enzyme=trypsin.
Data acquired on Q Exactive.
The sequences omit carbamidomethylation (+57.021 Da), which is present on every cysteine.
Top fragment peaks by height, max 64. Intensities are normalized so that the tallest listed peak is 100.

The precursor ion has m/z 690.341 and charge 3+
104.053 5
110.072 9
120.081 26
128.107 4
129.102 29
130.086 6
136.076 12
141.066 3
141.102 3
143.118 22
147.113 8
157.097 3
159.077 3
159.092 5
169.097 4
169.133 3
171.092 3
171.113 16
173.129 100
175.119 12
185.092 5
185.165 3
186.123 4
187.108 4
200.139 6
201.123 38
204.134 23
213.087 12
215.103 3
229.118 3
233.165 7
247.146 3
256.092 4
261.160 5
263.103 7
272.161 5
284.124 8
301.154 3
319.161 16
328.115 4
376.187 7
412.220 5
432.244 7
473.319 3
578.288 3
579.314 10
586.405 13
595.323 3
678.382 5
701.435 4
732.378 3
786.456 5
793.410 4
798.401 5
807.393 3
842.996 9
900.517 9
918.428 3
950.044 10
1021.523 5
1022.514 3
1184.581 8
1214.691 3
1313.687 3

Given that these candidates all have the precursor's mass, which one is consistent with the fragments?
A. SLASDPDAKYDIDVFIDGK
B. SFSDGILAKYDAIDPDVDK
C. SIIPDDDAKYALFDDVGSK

Answer: A
Matched fragment ions of the b and y series: 12 for A, 1 for B and 4 for C.

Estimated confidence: high, 99%
Annotation: 173.129 -> a2 | 201.123 -> b2 | 129.102 -> y1-H2O | 120.081 -> F immonium | 204.134 -> y2 | 319.161 -> y3 | 136.076 -> Y immonium | 213.087 -> int. DP | 579.314 -> y5 | 1184.581 -> y10 | 147.113 -> y1 | 284.124 -> int. PDA | 376.187 -> int. FID | 233.165 -> int. FI-CO | 432.244 -> y4 | 130.086 -> y1-NH3 | 200.139 -> int. AK | 678.382 -> y6 | 185.092 -> int. DP-CO | 272.161 -> b3 | 1021.523 -> y9 | 798.401 -> y14^2+ | 261.160 -> int. FI | 412.220 -> int. PDAK | 187.108 -> y2-NH3 | 793.410 -> y7 | 186.123 -> y2-H2O | 328.115 -> int. DPD | 301.154 -> y3-H2O | 141.066 -> int. AS-H2O | 229.118 -> int. DI | 159.077 -> int. AS | 215.103 -> int. DV | 247.146 -> int. VF